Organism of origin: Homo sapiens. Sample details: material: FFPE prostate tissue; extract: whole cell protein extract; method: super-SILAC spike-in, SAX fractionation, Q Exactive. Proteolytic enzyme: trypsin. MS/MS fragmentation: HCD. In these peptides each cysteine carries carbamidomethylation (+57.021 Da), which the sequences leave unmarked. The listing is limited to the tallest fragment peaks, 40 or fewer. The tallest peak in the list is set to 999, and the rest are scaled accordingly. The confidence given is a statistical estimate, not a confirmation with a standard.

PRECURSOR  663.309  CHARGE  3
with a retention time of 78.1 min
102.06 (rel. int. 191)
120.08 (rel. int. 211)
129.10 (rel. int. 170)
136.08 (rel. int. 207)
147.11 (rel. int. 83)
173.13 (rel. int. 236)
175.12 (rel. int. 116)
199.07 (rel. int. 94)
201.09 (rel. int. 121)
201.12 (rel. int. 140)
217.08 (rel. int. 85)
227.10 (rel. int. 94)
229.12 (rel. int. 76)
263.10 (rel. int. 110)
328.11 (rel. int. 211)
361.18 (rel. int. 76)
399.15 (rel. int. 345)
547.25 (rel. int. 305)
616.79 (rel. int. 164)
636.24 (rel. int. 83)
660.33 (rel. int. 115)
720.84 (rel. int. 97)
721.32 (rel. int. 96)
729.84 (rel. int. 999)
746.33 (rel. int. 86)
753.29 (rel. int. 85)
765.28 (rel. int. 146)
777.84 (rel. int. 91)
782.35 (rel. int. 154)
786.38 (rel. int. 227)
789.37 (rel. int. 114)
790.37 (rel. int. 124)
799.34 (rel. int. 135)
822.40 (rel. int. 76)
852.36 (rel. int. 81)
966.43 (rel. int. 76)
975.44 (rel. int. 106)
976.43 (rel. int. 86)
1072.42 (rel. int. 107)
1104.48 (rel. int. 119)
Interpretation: ESEALPEKEGEELGEGER (99%)
Mods: none
Molecular formula: C81H130N22O36
Monoisotopic mass: 1986.9018 Da
Share of listed intensity explained: 59%
Cleavages seen: 11 of 17
From protein: Caveolae-associated protein 1 (CAVIN1, Q6NZI2)
Residues: 174-191
Species: Homo sapiens
Precursor neutral mass: 1986.905 Da
Order taken from the database: E1-S2, E3-A4, P6-E7, G10-E11, G14-E15, G16-E17
Peak identities: 175.12: y1 | 361.18: y3 | 547.25: y5 | 660.33: y6 | 789.37: y7 | 975.44: y9 | 1104.48: y10 | 616.79: y11²⁺ | 729.84: y13²⁺ | 786.38: y14²⁺ | 217.08: b2 | 720.84: y13-H2O²⁺ | 721.32: y13-NH3²⁺ | 199.07: b2-H2O | 328.11: b3-H2O | 399.15: b4-H2O | 102.06: a1 | 201.09: EA internal | 227.10: PE internal